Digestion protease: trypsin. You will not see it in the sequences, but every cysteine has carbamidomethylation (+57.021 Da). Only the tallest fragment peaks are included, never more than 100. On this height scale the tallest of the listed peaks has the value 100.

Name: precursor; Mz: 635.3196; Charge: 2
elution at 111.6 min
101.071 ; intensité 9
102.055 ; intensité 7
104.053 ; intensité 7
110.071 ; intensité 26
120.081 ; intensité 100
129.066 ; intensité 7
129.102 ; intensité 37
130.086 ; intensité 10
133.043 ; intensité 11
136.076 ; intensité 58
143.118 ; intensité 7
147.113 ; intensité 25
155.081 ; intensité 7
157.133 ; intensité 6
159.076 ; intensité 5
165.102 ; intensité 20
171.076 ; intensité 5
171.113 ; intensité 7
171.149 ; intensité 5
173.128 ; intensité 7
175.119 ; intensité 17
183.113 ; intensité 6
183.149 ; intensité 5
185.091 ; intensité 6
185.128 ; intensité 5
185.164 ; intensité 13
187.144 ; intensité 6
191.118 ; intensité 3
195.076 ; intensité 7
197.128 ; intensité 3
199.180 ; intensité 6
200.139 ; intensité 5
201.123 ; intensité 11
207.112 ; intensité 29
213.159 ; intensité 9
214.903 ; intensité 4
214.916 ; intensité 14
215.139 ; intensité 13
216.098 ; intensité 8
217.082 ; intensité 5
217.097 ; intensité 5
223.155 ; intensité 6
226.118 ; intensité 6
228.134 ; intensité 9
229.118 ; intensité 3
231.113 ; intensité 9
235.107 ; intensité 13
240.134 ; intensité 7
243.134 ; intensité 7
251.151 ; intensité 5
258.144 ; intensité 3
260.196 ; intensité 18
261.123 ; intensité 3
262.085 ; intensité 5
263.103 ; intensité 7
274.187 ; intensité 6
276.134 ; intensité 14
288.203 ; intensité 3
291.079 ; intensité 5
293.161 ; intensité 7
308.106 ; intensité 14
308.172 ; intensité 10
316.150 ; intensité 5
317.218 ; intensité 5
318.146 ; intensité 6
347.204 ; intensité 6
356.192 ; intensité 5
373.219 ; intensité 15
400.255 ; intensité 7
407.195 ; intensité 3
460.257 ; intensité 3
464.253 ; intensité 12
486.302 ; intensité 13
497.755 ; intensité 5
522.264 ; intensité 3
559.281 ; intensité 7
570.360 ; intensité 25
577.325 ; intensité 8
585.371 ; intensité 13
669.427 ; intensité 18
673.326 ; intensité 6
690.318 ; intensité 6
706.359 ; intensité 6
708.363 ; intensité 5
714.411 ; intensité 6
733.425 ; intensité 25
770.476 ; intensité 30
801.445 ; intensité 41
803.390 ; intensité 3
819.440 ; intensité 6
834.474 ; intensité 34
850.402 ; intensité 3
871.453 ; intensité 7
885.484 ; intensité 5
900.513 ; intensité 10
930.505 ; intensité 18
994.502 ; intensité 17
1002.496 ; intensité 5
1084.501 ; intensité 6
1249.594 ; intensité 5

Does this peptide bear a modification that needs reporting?
Yes, modified as follows: oxidation on M9.

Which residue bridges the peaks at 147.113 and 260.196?
The gap amounts to 113.083; the matching residue is leucine or isoleucine (L/I) at residue mass 113.084.

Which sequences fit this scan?
1. GAFCTVGLM(ox)GLK, probability 99%

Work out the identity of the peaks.
120.081  immonium F
129.102  y1-H2O
834.474  y8
770.476  y8-CH4SO
570.360  y6-CH4SO
733.425  y7
147.113  y1
260.196  y2
669.427  y7-CH4SO
930.505  y9-CH4SO
994.502  y9
276.134  b3
464.253  y4
133.043  immonium C(cam)
130.086  y1-NH3
101.071  a2
240.134  int. TVG-H2O
104.053  immonium M
129.066  b2
400.255  y4-CH4SO
318.146  int. GLM(ox)
317.218  y3
497.755  y9++
258.144  int. TVG

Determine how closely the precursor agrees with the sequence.
The error is -0.8 ppm relative to the theoretical m/z of 635.3201.

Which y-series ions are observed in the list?
y1, y2, y3, y4, y7, y8 and y9.

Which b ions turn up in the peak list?
b2 and b3.

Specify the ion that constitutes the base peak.
The ion at m/z 120.081 is immonium F, corresponding to the immonium ion of phenylalanine.